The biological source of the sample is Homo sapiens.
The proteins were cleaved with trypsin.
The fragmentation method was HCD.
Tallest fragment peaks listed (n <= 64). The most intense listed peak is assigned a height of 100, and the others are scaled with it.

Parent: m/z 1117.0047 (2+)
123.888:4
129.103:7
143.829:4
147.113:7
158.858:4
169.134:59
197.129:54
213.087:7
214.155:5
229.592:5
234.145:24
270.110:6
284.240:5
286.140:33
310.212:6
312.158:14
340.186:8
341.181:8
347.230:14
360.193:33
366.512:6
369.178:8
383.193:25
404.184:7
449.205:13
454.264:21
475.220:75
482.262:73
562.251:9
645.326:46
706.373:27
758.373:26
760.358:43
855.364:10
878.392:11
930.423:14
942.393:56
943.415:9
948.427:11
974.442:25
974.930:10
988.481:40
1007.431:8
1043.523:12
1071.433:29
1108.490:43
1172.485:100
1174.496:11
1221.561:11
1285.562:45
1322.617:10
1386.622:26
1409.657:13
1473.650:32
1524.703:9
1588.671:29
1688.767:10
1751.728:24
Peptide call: LGDPVYDSTITESMDDM[Oxidation]LSK
Reliability: 50%
Competing matches: LGDPVYDSTITESM[Oxidation]DDMLSK, 45%
Positional isomers that this scan does not fully resolve.
Protein match: Glutathione hydrolase 7 (GGT7, Q9UJ14) | Position in protein: 422-441
Assignments, taking the likeliest candidate: 129.103 (y(1)-H2O+) | 147.113 (y(1)+) | 169.134 (internal PV-CO) | 197.129 (internal PV) | 213.087 (internal DP) | 234.145 (y(2)+) | 270.110 (internal GDP) | 286.140 (b(3)+) | 312.158 (internal DPV) | 347.230 (y(3)+) | 360.193 (internal PVY) | 369.178 (internal GDPV) | 383.193 (b(4)+) | 454.264 (a(5)+) | 475.220 (internal DPVY) | 482.262 (b(5)+) | 562.251 (internal PVYDS) | 645.326 (b(6)+) | 760.358 (b(7)+) | 855.364 (y(7)+) | 878.392 (y(8)-CH4SO+) | 930.423 (b(9)-H2O+) | 942.393 (y(8)+) | 948.427 (b(9)+) | 974.442 (y(17)++) | 1007.431 (y(9)-CH4SO+) | 1071.433 (y(9)+) | 1108.490 (parent-NH3++) | 1172.485 (y(10)+) | 1221.561 (y(11)-CH4SO+) | 1285.562 (y(11)+) | 1322.617 (y(12)-CH4SO+) | 1386.622 (y(12)+) | 1409.657 (y(13)-CH4SO+) | 1473.650 (y(13)+) | 1588.671 (y(14)+) | 1751.728 (y(15)+)